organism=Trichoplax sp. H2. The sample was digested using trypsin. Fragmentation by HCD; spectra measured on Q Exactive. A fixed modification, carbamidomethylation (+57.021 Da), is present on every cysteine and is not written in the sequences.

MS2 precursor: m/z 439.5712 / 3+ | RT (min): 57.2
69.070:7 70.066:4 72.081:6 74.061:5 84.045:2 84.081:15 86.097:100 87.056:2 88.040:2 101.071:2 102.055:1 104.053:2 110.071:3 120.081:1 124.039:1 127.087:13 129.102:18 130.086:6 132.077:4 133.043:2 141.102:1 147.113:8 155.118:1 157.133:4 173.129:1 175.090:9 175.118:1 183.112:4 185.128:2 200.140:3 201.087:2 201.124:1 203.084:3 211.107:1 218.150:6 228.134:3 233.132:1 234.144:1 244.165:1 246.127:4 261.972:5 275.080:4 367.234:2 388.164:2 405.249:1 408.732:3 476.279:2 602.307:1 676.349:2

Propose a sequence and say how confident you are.
INCIGKDNAIAK
Est. probability: 99%
Close rivals: -

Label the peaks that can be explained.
{"86.097": "immonium L/I", "129.102": "y1-H2O", "84.081": "immonium K-NH3", "147.113": "y1", "218.150": "y2", "130.086": "y1-NH3", "74.061": "y1++", "157.133": "AI-CO internal", "275.080": "NC internal", "200.140": "a2", "228.134": "b2", "408.732": "y8++", "87.056": "immonium N", "133.043": "immonium C(cam)", "185.128": "AI internal", "388.164": "b3", "88.040": "immonium D", "201.124": "y2-NH3", "211.107": "b2-NH3", "602.307": "y11++"}